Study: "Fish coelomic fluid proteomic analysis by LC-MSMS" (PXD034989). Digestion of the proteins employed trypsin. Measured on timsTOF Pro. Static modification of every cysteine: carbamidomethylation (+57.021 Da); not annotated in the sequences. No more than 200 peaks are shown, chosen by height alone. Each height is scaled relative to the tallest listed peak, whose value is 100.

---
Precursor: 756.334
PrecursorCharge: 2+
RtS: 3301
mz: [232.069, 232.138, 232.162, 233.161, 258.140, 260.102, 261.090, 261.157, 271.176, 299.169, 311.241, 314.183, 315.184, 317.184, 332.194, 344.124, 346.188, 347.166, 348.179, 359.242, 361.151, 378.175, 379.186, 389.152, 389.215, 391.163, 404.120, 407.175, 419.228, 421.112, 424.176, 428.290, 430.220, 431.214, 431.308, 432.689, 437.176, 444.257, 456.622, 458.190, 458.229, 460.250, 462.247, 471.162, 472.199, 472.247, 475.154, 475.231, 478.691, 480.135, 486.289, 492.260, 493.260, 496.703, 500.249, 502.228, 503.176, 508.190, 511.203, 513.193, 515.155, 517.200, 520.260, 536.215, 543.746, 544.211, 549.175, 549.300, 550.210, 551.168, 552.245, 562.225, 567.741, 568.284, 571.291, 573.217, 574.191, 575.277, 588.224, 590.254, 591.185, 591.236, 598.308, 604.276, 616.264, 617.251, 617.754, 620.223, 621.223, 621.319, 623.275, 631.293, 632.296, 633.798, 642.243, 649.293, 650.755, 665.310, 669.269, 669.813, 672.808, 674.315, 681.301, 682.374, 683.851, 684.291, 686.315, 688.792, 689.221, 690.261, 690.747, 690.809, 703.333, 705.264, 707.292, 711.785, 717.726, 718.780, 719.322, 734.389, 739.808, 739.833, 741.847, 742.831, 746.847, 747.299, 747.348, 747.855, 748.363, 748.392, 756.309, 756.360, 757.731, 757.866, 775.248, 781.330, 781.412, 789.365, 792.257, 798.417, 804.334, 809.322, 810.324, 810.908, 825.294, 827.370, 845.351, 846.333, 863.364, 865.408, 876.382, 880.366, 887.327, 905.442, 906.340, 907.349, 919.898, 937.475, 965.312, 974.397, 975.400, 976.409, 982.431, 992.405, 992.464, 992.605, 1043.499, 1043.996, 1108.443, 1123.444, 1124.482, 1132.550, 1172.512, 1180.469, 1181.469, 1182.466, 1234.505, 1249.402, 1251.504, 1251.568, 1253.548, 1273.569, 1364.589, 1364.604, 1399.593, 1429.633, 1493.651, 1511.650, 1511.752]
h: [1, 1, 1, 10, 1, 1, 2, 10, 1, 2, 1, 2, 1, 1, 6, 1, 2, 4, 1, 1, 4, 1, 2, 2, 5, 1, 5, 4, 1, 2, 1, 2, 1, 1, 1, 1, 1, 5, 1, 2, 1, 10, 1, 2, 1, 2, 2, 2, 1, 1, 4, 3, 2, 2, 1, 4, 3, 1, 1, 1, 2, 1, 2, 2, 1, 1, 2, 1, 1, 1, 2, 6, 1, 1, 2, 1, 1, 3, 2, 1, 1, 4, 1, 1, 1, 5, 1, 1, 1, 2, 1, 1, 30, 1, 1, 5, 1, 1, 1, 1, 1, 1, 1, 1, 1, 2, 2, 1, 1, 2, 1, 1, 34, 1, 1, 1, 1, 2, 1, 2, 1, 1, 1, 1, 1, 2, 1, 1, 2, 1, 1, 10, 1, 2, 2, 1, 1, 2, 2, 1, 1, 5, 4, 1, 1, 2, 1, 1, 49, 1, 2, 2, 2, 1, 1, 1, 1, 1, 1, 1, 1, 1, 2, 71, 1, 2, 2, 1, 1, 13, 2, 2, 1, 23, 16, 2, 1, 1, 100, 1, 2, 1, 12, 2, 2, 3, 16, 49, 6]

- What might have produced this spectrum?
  {"FLAGMECAGDLDGR": "firm, 99%"}

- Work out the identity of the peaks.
  y2	232.14
a2	233.16
int. ME	261.09
b2	261.16
b3-H2O	314.18
b3	332.19
y3	347.17
b4	389.22
int. CAGD	404.12
y4	460.25
a5	492.26
y9(2+)	496.70
b5	520.26
y10(2+)	562.23
y5	575.28
y12-H2O(2+)	617.25
y12-H2O(2+) isotope	617.75
b6-H2O	631.29
y6	632.30
b6	649.29
y7-NH3	686.32
y7	703.33
a7	781.33
b7	809.32
b7 isotope	810.32
y8-H2O	845.35
y8-NH3	846.33
y8	863.36
b8	880.37
y9-H2O	974.40
y9-H2O isotope	975.40
y9	992.41
y10	1123.44
y11	1180.47
y11 isotope	1181.47
y11 2nd isotope	1182.47
y12	1251.50
y13	1364.59
precursor	1511.65

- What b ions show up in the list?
  b2, b3, b4, b5, b6, b7 and b8.

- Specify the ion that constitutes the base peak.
  m/z 1251.504 is y12: the last 12 residues (AGMECAGDLDGR), charge 1+.

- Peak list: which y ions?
  y2, y3, y4, y5, y6, y7, y8, y9, y10, y11, y12 and y13.